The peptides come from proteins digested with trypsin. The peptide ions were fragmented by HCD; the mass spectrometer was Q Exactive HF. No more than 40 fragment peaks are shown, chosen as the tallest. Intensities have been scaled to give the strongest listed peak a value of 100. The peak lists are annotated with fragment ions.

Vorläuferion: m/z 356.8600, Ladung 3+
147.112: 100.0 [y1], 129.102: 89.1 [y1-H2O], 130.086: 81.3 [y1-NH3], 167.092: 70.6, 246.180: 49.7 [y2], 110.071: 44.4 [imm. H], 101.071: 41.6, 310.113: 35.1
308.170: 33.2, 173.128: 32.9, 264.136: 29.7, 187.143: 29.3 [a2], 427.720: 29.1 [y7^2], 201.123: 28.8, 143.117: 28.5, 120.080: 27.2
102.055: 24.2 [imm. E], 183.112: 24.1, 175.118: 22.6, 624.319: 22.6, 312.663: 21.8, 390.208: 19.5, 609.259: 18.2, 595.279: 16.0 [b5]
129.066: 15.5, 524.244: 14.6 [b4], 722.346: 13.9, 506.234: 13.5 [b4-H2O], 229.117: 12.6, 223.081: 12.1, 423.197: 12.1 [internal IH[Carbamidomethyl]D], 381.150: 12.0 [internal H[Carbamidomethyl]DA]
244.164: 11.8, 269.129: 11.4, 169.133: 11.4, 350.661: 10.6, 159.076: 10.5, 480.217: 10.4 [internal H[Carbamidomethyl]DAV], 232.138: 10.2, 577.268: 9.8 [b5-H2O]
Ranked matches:
  TIH[Carbamidomethyl]DAVEVK, toss-up, 60%
  [Carbamidomethyl]-TIHDAVEVK, long shot, 10%
  other, long shot, 30%
Too few site-determining ions to place the modification firmly.
Observed mass: 1067.558 Da